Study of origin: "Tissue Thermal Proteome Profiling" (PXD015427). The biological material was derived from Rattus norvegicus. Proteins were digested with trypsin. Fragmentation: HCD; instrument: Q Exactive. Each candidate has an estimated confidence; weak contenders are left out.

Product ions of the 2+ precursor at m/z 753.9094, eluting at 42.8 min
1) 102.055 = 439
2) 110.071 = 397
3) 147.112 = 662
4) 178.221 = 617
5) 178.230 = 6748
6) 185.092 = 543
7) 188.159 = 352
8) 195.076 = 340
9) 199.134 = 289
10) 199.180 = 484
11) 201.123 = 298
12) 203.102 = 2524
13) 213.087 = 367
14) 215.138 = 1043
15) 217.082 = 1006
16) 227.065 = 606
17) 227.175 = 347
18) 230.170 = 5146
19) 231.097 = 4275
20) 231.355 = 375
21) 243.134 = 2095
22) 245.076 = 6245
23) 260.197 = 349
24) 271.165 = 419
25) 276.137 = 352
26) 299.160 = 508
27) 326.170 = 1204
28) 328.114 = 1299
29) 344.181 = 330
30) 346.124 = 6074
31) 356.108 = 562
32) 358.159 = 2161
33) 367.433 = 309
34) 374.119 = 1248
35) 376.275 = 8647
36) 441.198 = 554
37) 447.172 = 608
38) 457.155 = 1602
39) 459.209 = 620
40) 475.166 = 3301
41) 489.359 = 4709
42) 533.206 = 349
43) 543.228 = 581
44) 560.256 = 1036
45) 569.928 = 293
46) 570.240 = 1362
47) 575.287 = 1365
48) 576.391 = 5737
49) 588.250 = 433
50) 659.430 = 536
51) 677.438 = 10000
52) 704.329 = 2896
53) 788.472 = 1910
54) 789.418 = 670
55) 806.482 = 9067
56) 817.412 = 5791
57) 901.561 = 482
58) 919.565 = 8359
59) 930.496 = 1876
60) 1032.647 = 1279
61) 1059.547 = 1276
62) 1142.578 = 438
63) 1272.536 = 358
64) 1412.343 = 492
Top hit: TEDELLETSLK[+229.1629]
Estimated confidence: firm
Modifications: a TMT 6/10/11-plex tag on K11
Monoisotopic mass: 1505.8028 Da
Share of listed intensity explained: 76%
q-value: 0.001
Residues whose order the peaks leave open: T1-E2
Peak labels:
* 102.055 = imm(E)
* 199.180 = LL-28 internal
* 201.123 = SL internal
* 203.102 = a2
* 213.087 = b2-18
* 215.138 = EL-28 internal
* 217.082 = ED-28 internal
* 227.065 = ED-18 internal
* 227.175 = LL internal
* 230.170 = whole tag
* 231.097 = b2
* 243.134 = EL internal
* 245.076 = ED internal
* 326.170 = LET-18 internal
* 328.114 = b3-18
* 344.181 = LET internal
* 346.124 = b3
* 356.108 = EDE-18 internal
* 358.159 = DEL internal
* 374.119 = EDE internal
* 376.275 = y1
* 447.172 = a4
* 457.155 = b4-18
* 475.166 = b4
* 489.359 = y2
* 560.256 = a5
* 570.240 = b5-18
* 576.391 = y3
* 588.250 = b5
* 659.430 = y4-18
* 677.438 = y4
* 788.472 = y5-18
* 806.482 = y5
* 901.561 = y6-18
* 919.565 = y6
* 1032.647 = y7